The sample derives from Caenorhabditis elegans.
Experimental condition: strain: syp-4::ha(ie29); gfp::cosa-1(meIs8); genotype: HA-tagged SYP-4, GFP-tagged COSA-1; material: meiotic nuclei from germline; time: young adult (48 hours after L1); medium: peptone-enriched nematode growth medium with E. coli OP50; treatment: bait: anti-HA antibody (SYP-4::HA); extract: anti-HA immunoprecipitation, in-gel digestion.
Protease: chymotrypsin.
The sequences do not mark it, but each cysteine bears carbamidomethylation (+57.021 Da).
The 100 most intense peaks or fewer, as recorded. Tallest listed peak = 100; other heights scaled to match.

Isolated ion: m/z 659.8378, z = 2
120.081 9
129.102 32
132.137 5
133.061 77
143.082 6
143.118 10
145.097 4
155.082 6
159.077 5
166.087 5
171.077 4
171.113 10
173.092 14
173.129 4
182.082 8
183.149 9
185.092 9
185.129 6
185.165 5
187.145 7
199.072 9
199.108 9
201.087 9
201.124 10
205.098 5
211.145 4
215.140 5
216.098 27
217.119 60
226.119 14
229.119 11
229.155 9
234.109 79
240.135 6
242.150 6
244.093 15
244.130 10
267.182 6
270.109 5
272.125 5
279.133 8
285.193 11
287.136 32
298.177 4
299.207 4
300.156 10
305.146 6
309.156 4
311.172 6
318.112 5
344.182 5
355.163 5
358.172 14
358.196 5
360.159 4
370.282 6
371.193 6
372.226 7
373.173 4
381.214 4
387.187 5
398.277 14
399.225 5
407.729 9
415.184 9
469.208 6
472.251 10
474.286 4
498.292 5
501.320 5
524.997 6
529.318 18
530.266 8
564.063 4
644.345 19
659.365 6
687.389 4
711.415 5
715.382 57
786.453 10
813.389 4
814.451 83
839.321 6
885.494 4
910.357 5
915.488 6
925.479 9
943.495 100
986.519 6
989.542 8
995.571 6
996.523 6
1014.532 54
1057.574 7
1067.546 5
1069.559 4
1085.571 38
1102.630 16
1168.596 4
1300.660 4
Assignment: KGVLMDAVEAATN, very high
PTMs: none
Formula: C55H95N15O20S
Precursor error: +0.9 ppm
Matched intensity: 67%
Bond coverage: 10 of 12
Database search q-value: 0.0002
Residues the ladder does not order: K1-V3
Fragment ions:
133.061 y1
234.109 y2
305.146 y3
285.193 b3
398.277 b4
529.318 b5
644.345 b6
715.382 b7
358.196 b7^2+
814.451 b8
407.729 b8^2+
943.495 b9
472.251 b9^2+
1014.532 b10
1085.571 b11
216.098 y2-H2O
287.136 y3-H2O
358.172 y4-H2O
267.182 b3-H2O
925.479 b9-H2O
996.523 b10-H2O
1168.596 b12-H2O
370.282 a4
501.320 a5
687.389 a7
786.453 a8
1057.574 a11
143.082 internal-AA
143.118 internal-AV-CO
145.097 internal-AT-CO
155.082 internal-AT-H2O
171.113 internal-AV
173.092 internal-AT
201.087 internal-EA
201.124 internal-VE-CO
226.119 internal-AAT-H2O
229.119 internal-VE
244.130 internal-AAT
272.125 internal-EAA
300.156 internal-AVE
318.112 internal-MDA
360.159 internal-LMD
371.193 internal-AVEA
373.173 internal-EAAT
415.184 internal-DAVE